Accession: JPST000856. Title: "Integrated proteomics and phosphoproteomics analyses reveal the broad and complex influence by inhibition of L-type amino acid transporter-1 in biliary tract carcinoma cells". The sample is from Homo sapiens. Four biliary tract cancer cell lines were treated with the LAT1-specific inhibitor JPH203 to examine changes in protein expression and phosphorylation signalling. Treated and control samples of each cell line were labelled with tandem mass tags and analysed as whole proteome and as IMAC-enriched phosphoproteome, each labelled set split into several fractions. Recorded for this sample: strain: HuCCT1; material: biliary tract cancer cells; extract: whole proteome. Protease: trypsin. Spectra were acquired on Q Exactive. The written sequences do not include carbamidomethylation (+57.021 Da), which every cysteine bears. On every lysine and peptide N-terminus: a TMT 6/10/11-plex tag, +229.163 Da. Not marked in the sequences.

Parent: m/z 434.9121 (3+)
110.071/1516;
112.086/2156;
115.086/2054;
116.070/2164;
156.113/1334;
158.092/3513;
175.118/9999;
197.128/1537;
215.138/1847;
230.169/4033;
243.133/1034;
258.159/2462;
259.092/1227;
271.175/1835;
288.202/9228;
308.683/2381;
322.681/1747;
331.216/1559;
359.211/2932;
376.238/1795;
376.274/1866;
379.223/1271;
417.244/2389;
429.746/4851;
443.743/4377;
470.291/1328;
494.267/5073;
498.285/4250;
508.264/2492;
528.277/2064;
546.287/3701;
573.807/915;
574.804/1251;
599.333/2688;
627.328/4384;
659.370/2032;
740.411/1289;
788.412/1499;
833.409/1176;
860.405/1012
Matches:
  ERELEEIR	likely
  EREIEELR	unlikely
These differ only by I and L, which have the same mass.
Observed mass: 1301.714 Da
Annotation (best match):
112.086,imm R-NH3
158.092,y(1)-NH3
175.118,y(1)
215.138,internal EL-CO
230.169,tag ion
243.133,internal EL
258.159,b(2)²⁺
259.092,internal EE
271.175,y(2)-NH3
288.202,y(2)
322.681,b(3)²⁺
331.216,a(1)
359.211,b(1)
379.223,b(4)²⁺
417.244,y(3)
443.743,b(5)²⁺
498.285,b(2)-NH3
508.264,b(6)²⁺
528.277,y(4)-H2O
546.287,y(4)
627.328,b(3)-NH3
659.370,y(5)
740.411,b(4)-NH3
788.412,y(6)